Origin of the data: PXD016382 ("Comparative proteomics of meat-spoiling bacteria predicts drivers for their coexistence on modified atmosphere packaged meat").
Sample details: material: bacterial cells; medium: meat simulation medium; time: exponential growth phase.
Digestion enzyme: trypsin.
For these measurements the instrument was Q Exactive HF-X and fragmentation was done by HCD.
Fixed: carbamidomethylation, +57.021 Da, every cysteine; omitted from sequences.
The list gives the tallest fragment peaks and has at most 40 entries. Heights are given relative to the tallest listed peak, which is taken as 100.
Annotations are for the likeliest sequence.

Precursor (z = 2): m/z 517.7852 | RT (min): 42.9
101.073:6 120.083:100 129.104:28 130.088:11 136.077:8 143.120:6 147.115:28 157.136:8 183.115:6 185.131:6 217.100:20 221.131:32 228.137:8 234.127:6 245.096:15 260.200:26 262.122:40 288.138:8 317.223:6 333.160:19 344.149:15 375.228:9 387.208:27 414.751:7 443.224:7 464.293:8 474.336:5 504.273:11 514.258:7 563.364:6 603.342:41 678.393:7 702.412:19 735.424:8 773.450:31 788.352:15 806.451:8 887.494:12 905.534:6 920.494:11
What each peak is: 120.083 = F immonium, 603.342 = y5, 262.122 = b2, 773.450 = y7, 129.104 = y1-H2O, 147.115 = y1, 260.200 = y2, 333.160 = b3, 702.412 = y6, 344.149 = int. VED, 245.096 = b2-NH3, 887.494 = y8, 130.088 = y1-NH3, 504.273 = y4, 375.228 = y3, 234.127 = a2
Top candidate: FNAVVEDIK
Estimated confidence: confident, 99%
Other candidates: none found
Modifications: none; Molecular formula: C47H75N11O15; Calculated monoisotopic mass: 1033.5444 Da; Mass error: +11.0 ppm; Bond coverage: 8 of 8; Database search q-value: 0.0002; Residues the ladder does not order: none